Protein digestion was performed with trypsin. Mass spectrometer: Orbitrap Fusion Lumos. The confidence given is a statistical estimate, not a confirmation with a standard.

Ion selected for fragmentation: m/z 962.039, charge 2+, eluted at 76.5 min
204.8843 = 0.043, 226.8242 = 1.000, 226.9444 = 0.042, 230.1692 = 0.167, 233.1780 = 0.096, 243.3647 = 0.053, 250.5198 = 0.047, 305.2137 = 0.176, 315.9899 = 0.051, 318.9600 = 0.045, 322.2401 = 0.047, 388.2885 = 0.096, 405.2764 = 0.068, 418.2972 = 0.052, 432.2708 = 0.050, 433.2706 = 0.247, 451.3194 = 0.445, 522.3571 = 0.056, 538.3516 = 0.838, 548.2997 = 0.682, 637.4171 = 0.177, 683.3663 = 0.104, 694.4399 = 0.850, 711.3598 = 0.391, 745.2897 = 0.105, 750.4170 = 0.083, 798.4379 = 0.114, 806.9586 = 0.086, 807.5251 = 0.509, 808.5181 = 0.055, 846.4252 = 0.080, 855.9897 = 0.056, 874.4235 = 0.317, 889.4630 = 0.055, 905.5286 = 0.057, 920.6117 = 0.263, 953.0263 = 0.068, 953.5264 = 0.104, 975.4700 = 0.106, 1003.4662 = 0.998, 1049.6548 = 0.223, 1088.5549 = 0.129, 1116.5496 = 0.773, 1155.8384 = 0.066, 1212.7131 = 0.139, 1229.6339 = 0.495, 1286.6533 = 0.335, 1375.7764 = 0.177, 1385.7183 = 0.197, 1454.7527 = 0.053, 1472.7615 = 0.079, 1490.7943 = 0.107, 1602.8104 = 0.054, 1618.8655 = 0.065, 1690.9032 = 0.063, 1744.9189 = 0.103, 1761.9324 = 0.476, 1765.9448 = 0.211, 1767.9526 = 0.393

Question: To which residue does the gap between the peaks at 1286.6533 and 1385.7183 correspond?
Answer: A residue mass of 99.0684, that of valine (V), matches the observed gap of 99.0650.

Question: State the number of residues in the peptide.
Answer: Length: 11 residues.

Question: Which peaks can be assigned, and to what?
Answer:
* 451.3194 = y(1)+ +K[+304.2071]
* 538.3516 = y(2)+ +S
* 637.4171 = y(3)+ +V
* 694.4399 = y(4)+ +G
* 807.5251 = y(5)+ +L
* 920.6117 = y(6)+ +I
* 1049.6548 = y(7)+ +E
* 1212.7131 = y(8)+ +Y
* 1375.7764 = y(9)+ +Y
* 1490.7943 = y(10)+ +D
* 433.2706 = b(1)+ +[+304.2071]-Q
* 548.2997 = b(2)+ +D
* 711.3598 = b(3)+ +Y
* 874.4235 = b(4)+ +Y
* 1003.4662 = b(5)+ +E
* 1116.5496 = b(6)+ +I
* 1229.6339 = b(7)+ +L
* 1286.6533 = b(8)+ +G
* 1385.7183 = b(9)+ +V
* 1472.7615 = b(10)+ +S
* 1454.7527 = b(10)-H2O+
* 405.2764 = a(1)+
* 683.3663 = a(3)+
* 846.4252 = a(4)+
* 975.4700 = a(5)+
* 1088.5549 = a(6)+
* 953.0263 = precursor-H2O++
* 953.5264 = precursor-NH3++
* 305.2137 = whole tag

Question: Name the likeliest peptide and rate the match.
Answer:
1. [+304.2071]-QDYYEILGVSK[+304.2071] (99%)